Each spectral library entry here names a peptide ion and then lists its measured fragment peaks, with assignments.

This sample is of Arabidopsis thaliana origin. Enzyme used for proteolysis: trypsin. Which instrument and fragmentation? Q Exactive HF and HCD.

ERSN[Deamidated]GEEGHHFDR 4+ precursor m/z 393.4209
102.0554 43 a(1)+
110.0717 100 Imm-H
136.0756 31
161.9615 37
175.1190 53 y(1)+
187.9404 20
191.9542 48
195.0875 20 int(GH)
203.5953 26
219.9666 58
225.0169 27
236.9724 10
241.1111 19
268.1398 22 b(2)-H2O+
269.9670 25
270.9698 27
271.9643 28
287.6408 18 y(4)++
290.1451 17 y(2)+
293.7994 25
297.0019 11
302.0686 23
302.1108 17
329.9665 19
355.1711 27 b(3)-H2O+
367.1640 25
384.6805 29 y(6)++
387.8915 23
437.2136 36 y(3)+
440.1969 62 y(7)-H2O++
449.2021 34 y(7)++
470.2002 31 b(4)-H2O+
488.2112 19 b(4)+
495.7141 18
504.7211 23 y(8)-H2O++
511.7977 21
527.2229 38 b(5)-H2O+
545.2321 34 b(5)+
574.2737 73 y(4)+
656.2607 18 b(6)-H2O+
P(correct): 98%

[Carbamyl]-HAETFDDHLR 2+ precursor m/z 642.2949
110.0718 100 Imm-H
117.0644 11
120.0812 18 Imm-F
129.1025 40
136.0759 64
147.1132 17
153.0770 57 a(1)+
156.1262 11
157.1338 54
175.1193 81 y(1)+
181.0728 74 b(1)+
185.1278 12
209.1038 52
247.0824 12
252.1095 48 b(2)+
267.1160 19
274.1869 19
295.1129 12
301.9779 68
336.1309 25
339.7302 12
364.1264 54
381.1502 11 b(3)+
425.2642 63 y(3)+
481.1551 13
533.2569 11
540.2897 17 y(4)+
620.7923 58
621.2913 58
633.7855 19 precursor-NH3++
655.3161 22 y(5)+
659.3177 14
755.9053 12
802.3843 23 y(6)+
803.4032 15
806.3312 11
876.3630 18
903.4357 64 y(7)+
1032.4735 60 y(8)+
1103.5104 62 y(9)+
P(correct): 90%

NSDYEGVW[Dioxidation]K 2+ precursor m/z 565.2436
102.0553 19 Imm-E
110.0715 34
120.0808 22
129.0659 8
129.1024 52 y(1)-H2O+
130.0862 17 y(1)-NH3+
136.0756 94 Imm-Y
147.1127 32 y(1)+
157.0605 16
159.0763 42
174.0877 28 a(2)+
175.1182 13
186.1240 20
187.0713 20
202.0821 35 b(2)+
208.7450 57
244.1663 23
251.1025 100
279.0972 19
300.0827 7 b(3)-NH3+
301.9735 18
332.1098 8
338.1820 21
348.1559 7 y(2)-NH3+
365.1825 24 y(2)+
393.1385 7
521.2745 43 y(4)+
522.2416 7
637.2668 25
650.3144 25 y(5)+
687.3419 22
736.3351 7
786.3940 16
813.3807 29 y(6)+
850.3755 16
901.4404 8
928.3897 24
929.4061 15
1015.4502 8 y(8)+
1025.4156 8
P(correct): 90%